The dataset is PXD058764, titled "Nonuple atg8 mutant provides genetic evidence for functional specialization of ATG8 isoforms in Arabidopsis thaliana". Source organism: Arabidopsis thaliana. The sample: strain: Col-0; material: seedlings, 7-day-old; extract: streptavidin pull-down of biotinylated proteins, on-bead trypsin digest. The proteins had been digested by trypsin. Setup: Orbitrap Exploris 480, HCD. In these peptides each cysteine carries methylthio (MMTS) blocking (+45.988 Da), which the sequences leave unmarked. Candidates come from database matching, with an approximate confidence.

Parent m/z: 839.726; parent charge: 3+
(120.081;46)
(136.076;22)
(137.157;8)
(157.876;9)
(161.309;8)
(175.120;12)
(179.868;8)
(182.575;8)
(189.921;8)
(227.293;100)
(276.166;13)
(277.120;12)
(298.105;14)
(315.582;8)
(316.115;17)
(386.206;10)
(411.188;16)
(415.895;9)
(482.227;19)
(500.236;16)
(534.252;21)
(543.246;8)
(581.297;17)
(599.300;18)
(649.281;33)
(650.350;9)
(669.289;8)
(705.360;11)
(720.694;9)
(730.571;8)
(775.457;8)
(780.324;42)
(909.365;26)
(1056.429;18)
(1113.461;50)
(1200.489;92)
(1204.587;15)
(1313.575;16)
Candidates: {"EGELAVYGLSNALSGFEMDEETR": "strong"}
Calculated mass: 2516.1377 Da | Backbone bonds with an ion: 13 of 22 | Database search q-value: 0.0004 | Neutral mass: 2516.156 Da
Peak labels:
175.12 → y(1) +R
276.17 → y(2) +T
534.25 → y(4) +EE
649.28 → y(5) +D
780.32 → y(6) +M
909.37 → y(7) +E
1056.43 → y(8) +F
1113.46 → y(9) +G
1200.49 → y(10) +S
1313.58 → y(11) +L
316.12 → b(3) +EGE
500.24 → b(5) +LA
599.30 → b(6) +V
1204.59 → b(12)
298.11 → b(3)-H2O
411.19 → b(4)-H2O
482.23 → b(5)-H2O
581.30 → b(6)-H2O
277.12 → internal FE
386.21 → internal LSNA
120.08 → imm. F
136.08 → imm. Y